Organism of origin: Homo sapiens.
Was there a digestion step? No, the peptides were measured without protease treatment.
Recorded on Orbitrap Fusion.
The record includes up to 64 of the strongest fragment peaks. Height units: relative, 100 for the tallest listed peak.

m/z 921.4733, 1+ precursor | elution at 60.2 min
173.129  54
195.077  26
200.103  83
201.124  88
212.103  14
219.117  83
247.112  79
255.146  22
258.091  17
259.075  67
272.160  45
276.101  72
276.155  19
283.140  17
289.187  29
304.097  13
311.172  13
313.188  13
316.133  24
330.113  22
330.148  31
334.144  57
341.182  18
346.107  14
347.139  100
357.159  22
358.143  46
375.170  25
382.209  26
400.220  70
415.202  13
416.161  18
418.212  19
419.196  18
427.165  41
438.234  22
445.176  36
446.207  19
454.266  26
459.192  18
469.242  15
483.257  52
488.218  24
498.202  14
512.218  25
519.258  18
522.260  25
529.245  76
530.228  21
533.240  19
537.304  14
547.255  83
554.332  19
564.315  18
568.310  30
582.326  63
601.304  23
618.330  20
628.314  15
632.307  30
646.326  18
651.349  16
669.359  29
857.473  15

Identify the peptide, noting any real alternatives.
SLAQM(ox)VSGL (near certain)

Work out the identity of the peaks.
347.139 [AQM(ox) internal], 201.124 [b2], 547.255 [b5], 529.245 [b5-H2O], 400.220 [b4], 582.326 [b6-CH4SO], 334.144 [M(ox)VS internal], 173.129 [a2], 483.257 [b5-CH4SO], 272.160 [b3], 632.307 [y6-H2O], 669.359 [b7-CH4SO], 382.209 [b4-H2O], 375.170 [QM(ox)V internal], 522.260 [y5], 316.133 [M(ox)VS-H2O internal], 530.228 [b5-NH3], 618.330 [a6], 276.155 [y3], 446.207 [AQM(ox)V internal], 646.326 [b6], 519.258 [a5], 857.473 [precursor-CH4SO], 628.314 [b6-H2O], 313.188 [LAQ internal]